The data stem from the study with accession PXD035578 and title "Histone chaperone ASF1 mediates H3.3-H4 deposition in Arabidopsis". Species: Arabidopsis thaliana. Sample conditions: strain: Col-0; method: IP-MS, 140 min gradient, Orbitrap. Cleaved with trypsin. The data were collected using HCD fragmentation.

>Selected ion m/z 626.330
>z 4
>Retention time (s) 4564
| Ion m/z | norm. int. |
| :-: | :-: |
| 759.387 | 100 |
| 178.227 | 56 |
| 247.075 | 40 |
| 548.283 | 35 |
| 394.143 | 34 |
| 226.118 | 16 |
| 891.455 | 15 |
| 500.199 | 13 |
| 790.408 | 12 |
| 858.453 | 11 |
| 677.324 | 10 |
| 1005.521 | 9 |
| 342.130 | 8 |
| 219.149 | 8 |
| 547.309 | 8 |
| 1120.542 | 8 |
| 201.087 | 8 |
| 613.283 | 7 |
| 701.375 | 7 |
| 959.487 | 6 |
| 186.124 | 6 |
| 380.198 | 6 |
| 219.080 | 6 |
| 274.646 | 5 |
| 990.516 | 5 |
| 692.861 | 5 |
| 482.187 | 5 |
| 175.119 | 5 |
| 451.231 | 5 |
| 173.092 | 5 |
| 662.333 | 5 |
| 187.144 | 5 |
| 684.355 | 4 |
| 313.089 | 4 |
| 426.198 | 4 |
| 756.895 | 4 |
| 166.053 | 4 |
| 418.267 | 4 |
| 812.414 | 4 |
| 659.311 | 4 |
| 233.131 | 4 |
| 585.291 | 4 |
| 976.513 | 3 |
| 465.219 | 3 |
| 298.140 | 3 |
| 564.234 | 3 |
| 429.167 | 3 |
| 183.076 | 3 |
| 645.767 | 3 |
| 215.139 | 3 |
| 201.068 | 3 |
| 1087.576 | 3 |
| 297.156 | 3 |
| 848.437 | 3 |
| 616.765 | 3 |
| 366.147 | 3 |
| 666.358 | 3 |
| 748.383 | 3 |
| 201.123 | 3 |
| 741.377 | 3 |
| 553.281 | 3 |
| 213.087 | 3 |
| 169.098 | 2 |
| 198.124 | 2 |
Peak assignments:
  175.119 y1
  451.231 y3
  226.118 y3++
  548.283 y4
  274.646 y4++
  677.324 y5
  790.408 y6
  891.455 y7
  990.516 y8
  186.124 b1
  684.355 b5
  812.414 b6
  959.487 b7
  1087.576 b8
  692.861 b11++
  756.895 b12++
  659.311 y5-H2O
  666.358 b5-H2O
  748.383 b12-NH3++
  848.437 b14-NH3++
  298.140 int PAE
  426.198 int PAEQ
Potential peptides:
- (cam)-KLQQEQFKPAEQVTLEPFER | moderate
- K(cam)LQQEQFKPAEQVTLEPFER | very weak
Same sequence; the site is what is uncertain.